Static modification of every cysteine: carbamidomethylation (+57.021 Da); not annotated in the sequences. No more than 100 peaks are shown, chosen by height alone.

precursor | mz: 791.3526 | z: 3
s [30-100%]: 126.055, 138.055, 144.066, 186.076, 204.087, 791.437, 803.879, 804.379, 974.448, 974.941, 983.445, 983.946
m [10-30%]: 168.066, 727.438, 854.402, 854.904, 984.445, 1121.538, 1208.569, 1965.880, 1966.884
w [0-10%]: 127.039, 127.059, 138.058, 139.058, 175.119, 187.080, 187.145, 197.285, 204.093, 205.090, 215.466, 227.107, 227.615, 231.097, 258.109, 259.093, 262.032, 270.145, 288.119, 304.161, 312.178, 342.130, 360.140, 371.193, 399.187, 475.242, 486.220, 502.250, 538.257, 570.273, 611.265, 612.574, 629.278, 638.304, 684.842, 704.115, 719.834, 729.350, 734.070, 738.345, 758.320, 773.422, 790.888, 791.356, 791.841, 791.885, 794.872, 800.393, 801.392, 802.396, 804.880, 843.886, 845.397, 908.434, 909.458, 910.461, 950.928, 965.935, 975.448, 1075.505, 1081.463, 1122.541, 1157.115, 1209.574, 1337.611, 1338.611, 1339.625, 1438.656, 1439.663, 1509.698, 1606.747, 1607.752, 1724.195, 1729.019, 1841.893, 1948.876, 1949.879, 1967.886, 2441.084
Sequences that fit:
  EETPATESPDTGLYYHR + O-linked sugar of composition HexNAc2 (+406.159 Da) (site open)	probable
Precursor neutral mass: 2371.036 Da
Fragment annotation:
175.119: y1
312.178: y2
475.242: y3
638.304: y4
909.458: y7
1121.538: y9
1208.569: y10
1337.611: y11
1438.656: y12
719.834: y12²⁺
1509.698: y13
1606.747: y14
803.879: y14²⁺
854.402: y15²⁺
259.093: b2
360.140: b3
629.278: b6
758.320: b7
794.872: y14-H2O²⁺
845.397: y15-H2O²⁺
342.130: b3-H2O
611.265: b6-H2O
231.097: a2
138.055: oxonium HexNAc fragment
144.066: oxonium HexNAc fragment
168.066: oxonium HexNAc-2H2O
186.076: oxonium HexNAc-H2O
204.087: oxonium HexNAc
983.445: Y0²⁺
1965.880: Y0
791.356: p³⁺
270.145: internal TPA
371.193: internal TPAT
399.187: internal ETPA
486.220: internal PATES
139.058: oxonium HexNAc fragment iso1
187.080: oxonium HexNAc-H2O iso1
205.090: oxonium HexNAc iso1
804.379: y14²⁺ iso1
804.880: y14²⁺ iso2
854.904: y15²⁺ iso1
910.461: y7 iso1
983.946: Y0²⁺ iso1
984.445: Y0²⁺ iso2
1122.541: y9 iso1
1209.574: y10 iso1
1338.611: y11 iso1
1339.625: y11 iso2
1439.663: y12 iso1
1607.752: y14 iso1
1966.884: Y0 iso1
1967.886: Y0 iso2

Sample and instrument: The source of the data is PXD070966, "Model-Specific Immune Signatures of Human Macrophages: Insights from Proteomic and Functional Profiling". This one is from Homo sapiens. The sample: material: PBMC-derived macrophages; treatment: untreated; time: 48 h; medium: RPMI-1640 with 5% human serum and M-CSF. Proteolysis was carried out with trypsin. Setup: Orbitrap Exploris 480, HCD.